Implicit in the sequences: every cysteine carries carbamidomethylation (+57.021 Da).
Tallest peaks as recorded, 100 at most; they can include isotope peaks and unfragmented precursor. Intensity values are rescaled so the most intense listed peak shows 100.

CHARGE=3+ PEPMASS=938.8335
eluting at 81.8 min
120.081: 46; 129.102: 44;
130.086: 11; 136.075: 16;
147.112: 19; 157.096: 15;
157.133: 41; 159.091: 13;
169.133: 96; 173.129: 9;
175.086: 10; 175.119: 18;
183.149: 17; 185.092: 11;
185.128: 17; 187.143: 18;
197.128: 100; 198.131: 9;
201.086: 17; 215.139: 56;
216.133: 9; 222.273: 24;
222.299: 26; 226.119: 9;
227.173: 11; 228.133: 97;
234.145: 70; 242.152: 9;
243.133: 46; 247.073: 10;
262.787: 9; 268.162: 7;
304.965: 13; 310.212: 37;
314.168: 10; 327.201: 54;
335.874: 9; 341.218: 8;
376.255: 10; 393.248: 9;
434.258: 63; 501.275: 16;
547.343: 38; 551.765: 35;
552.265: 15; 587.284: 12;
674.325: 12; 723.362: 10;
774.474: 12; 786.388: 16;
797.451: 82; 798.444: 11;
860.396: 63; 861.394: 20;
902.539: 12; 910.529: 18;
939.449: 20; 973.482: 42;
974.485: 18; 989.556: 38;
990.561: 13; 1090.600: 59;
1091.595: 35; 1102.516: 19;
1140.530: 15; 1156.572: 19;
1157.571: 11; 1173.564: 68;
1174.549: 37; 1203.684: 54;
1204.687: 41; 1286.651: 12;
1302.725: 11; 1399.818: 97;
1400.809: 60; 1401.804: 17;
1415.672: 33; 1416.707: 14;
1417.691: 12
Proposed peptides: {"LTDKSEDALEALEPVLTSQNILSISK": 0.99}
PTMs: none | Calculated monoisotopic mass: 2813.4910 Da | Explained intensity: 64% | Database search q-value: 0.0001 | Source protein: Neuroblastoma amplified sequence (Nbas, E9Q411) | Species: Mus musculus | Measured neutral mass: 2813.479 Da
Annotation:
129.102	y1-H2O
130.086	y1-NH3
147.112	y1
157.133	int(AL-CO)
185.128	int(AL)
187.143	a2
197.128	b2-H2O
198.131	b2-H2O 13C
201.086	int(EA)
215.139	b2
216.133	y2-H2O
227.173	int(IL)
228.133	int(NI)
234.145	y2
243.133	int(LE)
310.212	int(PVL)
314.168	int(ALE)
341.218	int(NIL)
434.258	y4
547.343	y5
551.765	b10++
552.265	b10++ 13C
587.284	b11++
674.325	b6
774.474	y7
860.396	b8
861.394	b8 13C
902.539	y8
973.482	b9
974.485	b9 13C
989.556	y9
990.561	y9 13C
1090.600	y10
1091.595	y10 13C
1102.516	b10
1173.564	b11
1203.684	y11
1204.687	y11 13C
1286.651	b12
1399.818	y13
1415.672	b13

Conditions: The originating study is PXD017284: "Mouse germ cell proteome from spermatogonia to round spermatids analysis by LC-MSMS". Derived from Mus musculus. Recorded for this sample: material: male germ cells; fraction: fraction 3. Digestion: trypsin. Recorded with HCD fragmentation (instrument: Q Exactive HF).